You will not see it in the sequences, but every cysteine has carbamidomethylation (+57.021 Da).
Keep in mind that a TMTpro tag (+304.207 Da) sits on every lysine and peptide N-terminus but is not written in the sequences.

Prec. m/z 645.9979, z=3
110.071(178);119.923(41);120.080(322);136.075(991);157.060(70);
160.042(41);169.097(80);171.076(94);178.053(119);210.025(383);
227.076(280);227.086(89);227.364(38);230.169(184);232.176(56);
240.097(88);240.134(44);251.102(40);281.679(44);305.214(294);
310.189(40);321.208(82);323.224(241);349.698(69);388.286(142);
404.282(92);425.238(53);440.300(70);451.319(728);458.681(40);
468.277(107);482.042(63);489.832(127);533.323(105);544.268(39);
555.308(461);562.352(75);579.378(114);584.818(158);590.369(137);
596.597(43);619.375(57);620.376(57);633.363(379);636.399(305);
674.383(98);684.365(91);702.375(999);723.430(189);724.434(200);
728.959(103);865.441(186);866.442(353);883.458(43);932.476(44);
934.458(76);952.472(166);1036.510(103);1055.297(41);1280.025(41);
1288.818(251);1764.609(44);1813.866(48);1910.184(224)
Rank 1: YSFYSTCSGQK
Certainty: 0.99
Modifications: only the fixed ones
Calculated mass: 1934.9693 Da
Explained intensity: 55%
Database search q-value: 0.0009
Source protein: Plakophilin-1 (Pkp1, D3ZY51)
Location: 185-195
Protein's organism: Rattus norvegicus
Precursor neutral mass: 1934.972 Da
Order not fixed by the main ion series: none
Labelled peaks: 451.319 (y1), 579.378 (y2), 636.399 (y3), 723.430 (y4), 883.458 (y5), 468.277 (b1), 555.308 (b2), 702.375 (b3), 865.441 (b4), 952.472 (b5), 562.352 (y2-NH3), 281.679 (y2-NH3²⁺), 619.375 (y3-NH3), 310.189 (y3-NH3²⁺), 866.442 (y5-NH3), 684.365 (b3-H2O), 934.458 (b5-H2O), 674.383 (a3), 251.102 (internal YS), 120.080 (imm F), 136.075 (imm Y), 305.214 (intact tag)

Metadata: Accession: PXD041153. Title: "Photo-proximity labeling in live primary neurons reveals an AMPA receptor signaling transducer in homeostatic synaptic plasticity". Biological source: Rattus norvegicus. Sample details: material: primary neurons. Cleaved with trypsin. Spectra from Orbitrap Exploris 480. Processing: isotope clusters collapsed and converted to charge 1; other peaks left as measured.